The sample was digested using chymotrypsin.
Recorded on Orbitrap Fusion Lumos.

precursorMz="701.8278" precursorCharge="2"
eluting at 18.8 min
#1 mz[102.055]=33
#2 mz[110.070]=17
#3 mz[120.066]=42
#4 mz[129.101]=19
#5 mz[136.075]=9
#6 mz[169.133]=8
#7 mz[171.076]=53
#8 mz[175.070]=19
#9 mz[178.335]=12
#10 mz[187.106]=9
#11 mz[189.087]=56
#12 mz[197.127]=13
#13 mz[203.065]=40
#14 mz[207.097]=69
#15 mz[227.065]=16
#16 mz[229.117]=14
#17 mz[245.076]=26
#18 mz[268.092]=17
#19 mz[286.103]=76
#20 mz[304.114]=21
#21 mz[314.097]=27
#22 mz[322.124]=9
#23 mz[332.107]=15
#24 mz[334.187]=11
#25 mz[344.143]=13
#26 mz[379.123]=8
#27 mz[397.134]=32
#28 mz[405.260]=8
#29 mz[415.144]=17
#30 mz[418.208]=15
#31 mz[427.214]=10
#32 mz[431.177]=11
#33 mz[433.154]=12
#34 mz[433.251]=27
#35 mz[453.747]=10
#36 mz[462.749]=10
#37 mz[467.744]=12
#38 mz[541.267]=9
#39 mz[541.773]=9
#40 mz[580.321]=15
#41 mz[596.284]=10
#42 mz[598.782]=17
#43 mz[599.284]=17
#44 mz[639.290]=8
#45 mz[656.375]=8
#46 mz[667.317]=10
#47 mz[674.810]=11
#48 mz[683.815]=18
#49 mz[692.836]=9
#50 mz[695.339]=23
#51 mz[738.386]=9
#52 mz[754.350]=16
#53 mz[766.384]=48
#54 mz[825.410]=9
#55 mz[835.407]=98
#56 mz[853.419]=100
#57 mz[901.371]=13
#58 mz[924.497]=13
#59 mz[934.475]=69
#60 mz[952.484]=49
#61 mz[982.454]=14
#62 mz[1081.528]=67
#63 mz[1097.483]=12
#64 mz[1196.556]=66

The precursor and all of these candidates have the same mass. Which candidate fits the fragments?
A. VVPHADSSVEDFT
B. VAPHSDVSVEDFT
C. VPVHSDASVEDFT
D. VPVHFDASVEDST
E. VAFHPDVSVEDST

VPVHFDASVEDST, candidate D. Totals of matched b and y ions: 2 for A, 1 for B, 3 for C, 14 for D and 12 for E.

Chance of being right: 0.99
Peak assignments: y(1)-H2O 102.06, immonium H 110.07, y(1) 120.07, a(2) 169.13, DS-CO internal 175.07, SV internal 187.11, y(2)-H2O 189.09, b(2) 197.13, DS internal 203.07, y(2) 207.10, ED-H2O internal 227.07, VE internal 229.12, ED internal 245.08, y(3)-H2O 304.11, EDS-H2O internal 314.10, y(3) 322.12, EDS internal 332.11, PVH internal 334.19, VED internal 344.14, a(4) 405.26, b(8)-H2O++ 418.21, b(8)++ 427.21, SVED internal 431.18, y(4)-H2O 433.15, b(4) 433.25, b(9)-H2O++ 467.74, b(10)++ 541.27, b(10)++ isotope 541.77, b(5) 580.32, PVHFD internal 596.28, b(11)++ 598.78, b(11)++ isotope 599.28, PVHFDA internal 667.32, a(7) 738.39, b(7) 766.38, b(8)-H2O 835.41, b(8) 853.42, a(9) 924.50, b(9)-H2O 934.48, b(9) 952.48, b(10) 1081.53, b(11) 1196.56